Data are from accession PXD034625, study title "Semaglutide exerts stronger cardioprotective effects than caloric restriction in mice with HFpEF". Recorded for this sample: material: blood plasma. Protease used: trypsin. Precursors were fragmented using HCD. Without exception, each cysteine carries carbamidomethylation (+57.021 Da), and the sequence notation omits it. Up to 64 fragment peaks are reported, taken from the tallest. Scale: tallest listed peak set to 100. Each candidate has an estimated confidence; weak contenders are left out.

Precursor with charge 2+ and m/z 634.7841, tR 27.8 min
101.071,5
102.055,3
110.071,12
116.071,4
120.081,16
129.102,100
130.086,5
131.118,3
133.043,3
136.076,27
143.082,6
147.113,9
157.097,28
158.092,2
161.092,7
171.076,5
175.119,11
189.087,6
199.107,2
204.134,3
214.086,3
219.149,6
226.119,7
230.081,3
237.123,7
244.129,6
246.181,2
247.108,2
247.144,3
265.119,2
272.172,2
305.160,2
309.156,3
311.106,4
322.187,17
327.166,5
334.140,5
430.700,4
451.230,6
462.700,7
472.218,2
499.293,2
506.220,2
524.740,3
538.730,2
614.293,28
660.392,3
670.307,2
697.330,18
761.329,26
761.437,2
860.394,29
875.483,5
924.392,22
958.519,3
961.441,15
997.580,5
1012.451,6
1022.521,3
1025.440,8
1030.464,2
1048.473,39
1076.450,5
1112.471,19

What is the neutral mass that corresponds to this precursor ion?
Evaluating 2 × (m/z − 1.00728) gives 1267.554 Da.

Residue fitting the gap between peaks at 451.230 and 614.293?
The residue matching the gap of 163.063 is tyrosine (Y), residue mass 163.063.

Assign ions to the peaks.
175.119: y(1); 322.187: y(2); 451.230: y(3); 614.293: y(4); 761.329: y(5); 924.392: y(6); 462.700: y(6)++; 1025.440: y(7); 1112.471: y(8); 157.097: b(2); 244.129: b(3); 158.092: y(1)-NH3; 305.160: y(2)-NH3; 697.330: y(5)-CH4SO; 860.394: y(6)-CH4SO; 430.700: y(6)-CH4SO++; 961.441: y(7)-CH4SO; 1048.473: y(8)-CH4SO; 226.119: b(3)-H2O; 327.166: b(4)-H2O; 129.102: a(2); 161.092: int ST-CO; 171.076: int ST-H2O; 189.087: int ST; 237.123: int TY-CO; 247.108: int TY-H2O; 265.119: int TY; 311.106: int YM[+15.9949]; 102.055: imm. E; 120.081: imm. F; 136.076: imm. Y

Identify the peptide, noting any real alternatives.
1) GVSTYM[+15.9949]YEFR, probability 99%

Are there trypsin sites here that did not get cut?
Missed cleavages: none.